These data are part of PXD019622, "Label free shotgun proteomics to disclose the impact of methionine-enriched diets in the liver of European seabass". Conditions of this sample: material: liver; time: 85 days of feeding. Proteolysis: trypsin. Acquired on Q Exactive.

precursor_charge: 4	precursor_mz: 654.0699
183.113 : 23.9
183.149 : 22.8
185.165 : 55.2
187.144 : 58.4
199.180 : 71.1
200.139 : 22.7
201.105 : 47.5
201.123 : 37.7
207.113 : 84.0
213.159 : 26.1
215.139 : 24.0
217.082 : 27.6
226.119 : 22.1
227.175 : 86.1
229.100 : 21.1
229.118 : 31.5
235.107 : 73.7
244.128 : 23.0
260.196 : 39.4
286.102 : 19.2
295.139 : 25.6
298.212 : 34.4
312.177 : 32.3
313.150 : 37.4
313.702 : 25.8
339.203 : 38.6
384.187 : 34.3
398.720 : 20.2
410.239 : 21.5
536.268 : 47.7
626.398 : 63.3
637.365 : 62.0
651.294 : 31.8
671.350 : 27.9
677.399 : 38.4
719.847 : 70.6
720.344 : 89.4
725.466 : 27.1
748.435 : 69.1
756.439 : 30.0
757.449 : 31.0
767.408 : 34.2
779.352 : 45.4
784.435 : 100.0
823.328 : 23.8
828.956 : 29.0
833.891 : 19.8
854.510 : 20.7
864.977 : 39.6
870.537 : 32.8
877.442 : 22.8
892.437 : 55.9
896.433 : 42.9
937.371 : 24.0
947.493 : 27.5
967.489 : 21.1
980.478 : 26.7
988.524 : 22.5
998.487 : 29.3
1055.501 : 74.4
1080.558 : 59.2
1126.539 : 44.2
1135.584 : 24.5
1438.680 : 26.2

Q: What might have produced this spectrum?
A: LPLQANFYPMPSQAYIQDSHHR (prob. 98%)

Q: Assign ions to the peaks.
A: y2 = 312.18; y4 = 536.27; y5 = 651.29; y6 = 779.35; y7 = 892.44; y8 = 1055.50; y9 = 1126.54; y12 = 1438.68; y12 2+ = 719.85; y14 2+ = 833.89; b6 = 637.37; b7 = 784.44; b8 = 947.49; b7-NH3 = 767.41; a2 = 183.15; a7 = 756.44; int. PSQ-H2O = 295.14; int. PSQ = 313.15; int. PLQ = 339.20; int. PSQA = 384.19; int. PLQA = 410.24; int. PLQANF = 671.35; y12 2+ 13C = 720.34